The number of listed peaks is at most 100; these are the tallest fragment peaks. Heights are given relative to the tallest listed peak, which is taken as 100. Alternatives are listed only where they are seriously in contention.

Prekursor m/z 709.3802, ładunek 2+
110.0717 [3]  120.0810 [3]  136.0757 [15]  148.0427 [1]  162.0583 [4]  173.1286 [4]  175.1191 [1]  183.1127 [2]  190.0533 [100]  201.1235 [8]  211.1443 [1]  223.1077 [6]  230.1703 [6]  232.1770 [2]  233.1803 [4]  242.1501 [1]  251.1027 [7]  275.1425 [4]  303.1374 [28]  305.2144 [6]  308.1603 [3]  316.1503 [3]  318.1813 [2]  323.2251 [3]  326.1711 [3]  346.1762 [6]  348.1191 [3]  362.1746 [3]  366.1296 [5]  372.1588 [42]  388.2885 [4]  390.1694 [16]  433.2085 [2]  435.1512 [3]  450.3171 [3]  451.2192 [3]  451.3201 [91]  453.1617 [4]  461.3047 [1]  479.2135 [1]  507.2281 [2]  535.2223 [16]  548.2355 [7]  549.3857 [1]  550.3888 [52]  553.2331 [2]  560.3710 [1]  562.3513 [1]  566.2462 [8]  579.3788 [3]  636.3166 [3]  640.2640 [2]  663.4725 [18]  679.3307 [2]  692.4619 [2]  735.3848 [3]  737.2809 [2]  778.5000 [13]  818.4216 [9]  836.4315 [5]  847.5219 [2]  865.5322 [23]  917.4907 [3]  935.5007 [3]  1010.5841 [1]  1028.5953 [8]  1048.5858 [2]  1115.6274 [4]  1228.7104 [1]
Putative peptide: [+42.0106]-M[+15.9949]LSYSDLVK[+304.2071]
Certainty: almost certain
Modifications: acetylation on the N-terminus, oxidation on M1 and a TMTpro tag on K9
Formula: C57[13C]7H105N11[15N]2O20S
Calculated monoisotopic mass: 1416.7495 Da
Precursor mass error: -2.6 ppm
Intensity explained: 83%
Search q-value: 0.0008
Protein: Myozenin-2 (MYOZ2, A0A9F2R268)
Residues whose order the peaks leave open: none
Explained peaks:
- 136.0757: Imm-Y
- 162.0583: a1
- 173.1286: int LS-CO
- 183.1127: int LS-H2O
- 190.0533: b1
- 201.1235: int LS
- 223.1077: int SY-CO
- 251.1027: int SY
- 275.1425: a2
- 303.1374: b2
- 305.2144: whole tag
- 316.1503: int SDL
- 326.1711: b3-CH4SO
- 348.1191: int YSD-H2O
- 362.1746: a3
- 366.1296: int YSD
- 372.1588: b3-H2O
- 390.1694: b3
- 451.2192: int LSYS
- 451.3201: y1
- 453.1617: int SYSD
- 479.2135: int YSDL
- 535.2223: b4-H2O
- 550.3888: y2
- 553.2331: b4
- 640.2640: b5
- 663.4725: y3
- 737.2809: b6-H2O
- 778.5000: y4
- 847.5219: y5-H2O
- 865.5322: y5
- 1010.5841: y6-H2O
- 1028.5953: y6
- 1115.6274: y7
- 1228.7104: y8

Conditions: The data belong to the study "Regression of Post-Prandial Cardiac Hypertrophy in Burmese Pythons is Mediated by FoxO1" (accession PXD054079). The sample was sourced from Python bivittatus. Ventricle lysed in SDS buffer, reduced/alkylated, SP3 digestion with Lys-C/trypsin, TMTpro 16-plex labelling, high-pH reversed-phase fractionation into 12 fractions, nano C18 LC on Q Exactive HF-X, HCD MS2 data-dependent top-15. Recorded for this sample: material: heart ventricle tissue; mixed: pooled feeding timepoints (TMT multiplex). Proteins were subjected to digestion with trypsin. The mass spectrometer used for acquisition was Q Exactive HF-X. Fragment m/z values are singly charged equivalents where a charge could be assigned, and as recorded otherwise.